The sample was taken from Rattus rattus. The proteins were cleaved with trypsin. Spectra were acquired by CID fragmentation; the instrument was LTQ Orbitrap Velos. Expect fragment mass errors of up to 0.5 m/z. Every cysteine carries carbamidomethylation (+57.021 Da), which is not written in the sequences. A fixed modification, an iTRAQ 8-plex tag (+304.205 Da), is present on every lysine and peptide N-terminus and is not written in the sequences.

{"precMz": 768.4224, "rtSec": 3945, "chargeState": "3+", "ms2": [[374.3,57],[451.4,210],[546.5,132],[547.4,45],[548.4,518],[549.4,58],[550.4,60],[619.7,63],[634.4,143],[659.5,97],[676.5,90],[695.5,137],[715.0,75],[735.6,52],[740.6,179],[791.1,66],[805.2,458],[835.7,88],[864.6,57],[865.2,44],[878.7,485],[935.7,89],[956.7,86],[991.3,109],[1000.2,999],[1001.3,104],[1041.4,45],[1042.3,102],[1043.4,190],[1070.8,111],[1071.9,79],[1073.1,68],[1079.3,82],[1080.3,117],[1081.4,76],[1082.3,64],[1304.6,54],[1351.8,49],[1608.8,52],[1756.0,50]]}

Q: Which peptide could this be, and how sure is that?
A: SLEEGRDFIQEFPK (prob. 0.99)

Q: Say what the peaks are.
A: 451.4 y1; 546.5 b7 2+; 548.4 y2; 549.4 y2 iso1; 619.7 b8 2+; 634.4 b3; 676.5 b9 2+; 695.5 y3; 735.6 a4; 740.6 b10 2+; 805.2 b11 2+; 835.7 y11 2+; 878.7 b12 2+; 935.7 y5-NH3; 956.7 y13 2+; 1351.8 b9; 1608.8 b11; 1756.0 b12

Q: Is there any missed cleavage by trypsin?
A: Number missed: 1, directly after R6.

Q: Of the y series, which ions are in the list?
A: y1, y2, y3, y11 and y13.

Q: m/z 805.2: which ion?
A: Peak m/z 805.2 -> b11 2+: the first 11 residues (SLEEGRDFIQE), charge 2+.

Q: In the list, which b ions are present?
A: b3, b7, b8, b9, b10, b11 and b12.